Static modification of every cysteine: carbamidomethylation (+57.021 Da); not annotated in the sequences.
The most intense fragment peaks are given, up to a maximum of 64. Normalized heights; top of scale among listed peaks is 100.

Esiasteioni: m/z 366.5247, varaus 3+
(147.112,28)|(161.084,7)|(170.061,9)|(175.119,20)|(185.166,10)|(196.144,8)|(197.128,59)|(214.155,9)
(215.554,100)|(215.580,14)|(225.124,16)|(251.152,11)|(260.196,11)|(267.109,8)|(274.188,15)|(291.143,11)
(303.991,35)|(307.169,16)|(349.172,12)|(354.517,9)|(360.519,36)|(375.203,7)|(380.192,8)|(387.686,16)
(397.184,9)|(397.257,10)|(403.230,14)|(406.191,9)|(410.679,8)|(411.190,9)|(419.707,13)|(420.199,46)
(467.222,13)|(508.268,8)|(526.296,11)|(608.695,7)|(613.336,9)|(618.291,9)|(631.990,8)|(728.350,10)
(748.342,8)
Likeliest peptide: QIQDSEHIK
Estimated probability: 99%
Alternatives: none found
Modifications: none; Elemental formula: C46H76N14O17; Calculated monoisotopic mass: 1096.5513 Da; Mass error: +0.9 ppm; Bonds covered: 6 of 8; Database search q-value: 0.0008; Source protein: Myosin light chain kinase, smooth muscle (MYLK, Q28824); Residues: 537-545; Organism: Bos taurus
Ions assigned:
y1 147.112
y2 260.196
y3 397.257
y4 526.296
y5 613.336
y5++ 307.169
y6 728.350
y7-H2O++ 419.707
y7-NH3++ 420.199
b2-NH3 225.124
b4-H2O 467.222
b7-H2O++ 410.679
a2 214.155
p-H2O+++ 360.519
int EHI 380.192

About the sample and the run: The sample analysed here came from Bos taurus. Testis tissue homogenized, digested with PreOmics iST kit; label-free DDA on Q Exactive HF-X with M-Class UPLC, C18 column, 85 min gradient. Sample details: material: testes parenchyma. The proteins were cleaved with trypsin. Peptides were fragmented with HCD.